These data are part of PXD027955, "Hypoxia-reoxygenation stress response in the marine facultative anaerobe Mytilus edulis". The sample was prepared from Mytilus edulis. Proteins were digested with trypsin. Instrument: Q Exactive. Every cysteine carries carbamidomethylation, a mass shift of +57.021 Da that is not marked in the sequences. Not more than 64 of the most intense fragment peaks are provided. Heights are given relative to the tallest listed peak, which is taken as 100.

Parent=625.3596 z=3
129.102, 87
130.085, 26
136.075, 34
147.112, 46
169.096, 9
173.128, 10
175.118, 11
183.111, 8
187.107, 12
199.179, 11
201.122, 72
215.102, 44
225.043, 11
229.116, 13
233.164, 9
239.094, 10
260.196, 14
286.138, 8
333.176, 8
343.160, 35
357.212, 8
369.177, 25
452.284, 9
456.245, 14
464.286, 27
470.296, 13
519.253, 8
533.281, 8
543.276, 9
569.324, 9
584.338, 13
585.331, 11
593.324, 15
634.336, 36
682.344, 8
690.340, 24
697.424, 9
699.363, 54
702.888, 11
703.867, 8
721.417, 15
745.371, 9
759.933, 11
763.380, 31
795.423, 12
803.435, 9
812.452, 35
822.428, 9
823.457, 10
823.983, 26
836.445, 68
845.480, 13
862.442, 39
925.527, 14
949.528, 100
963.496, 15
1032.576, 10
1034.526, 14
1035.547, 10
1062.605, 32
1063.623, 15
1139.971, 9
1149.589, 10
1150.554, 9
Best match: DLKLDNLLLDKEGFLK
Confidence in the match: 99%
Other contenders: none in contention
Molecular formula: C86H144N20O26
Precursor mass error: +0.5 ppm
Bonds covered: 13 of 15
Protein: protein kinase C (MEDL_14788, A0A8S3QU17)
Residues: 690-705
Species: Mytilus edulis
Residues the ladder does not order: D1-L2, G13-F14
Fragment ions: y1+ at 147.112, y2+ at 260.196, y4+ at 464.286, y5+ at 593.324, y6+ at 721.417, y7+ at 836.445, y8+ at 949.528, y9+ at 1062.605, y12++ at 702.888, b2+ at 229.116, b3+ at 357.212, b4+ at 470.296, b5+ at 585.331, b6+ at 699.363, b7+ at 812.452, b8+ at 925.527, y1-H2O+ at 129.102, y1-NH3+ at 130.085, b4-H2O+ at 452.284, b6-NH3+ at 682.344, b7-NH3+ at 795.423, a2+ at 201.122, internal-LDN at 343.160, internal-LDNL at 456.245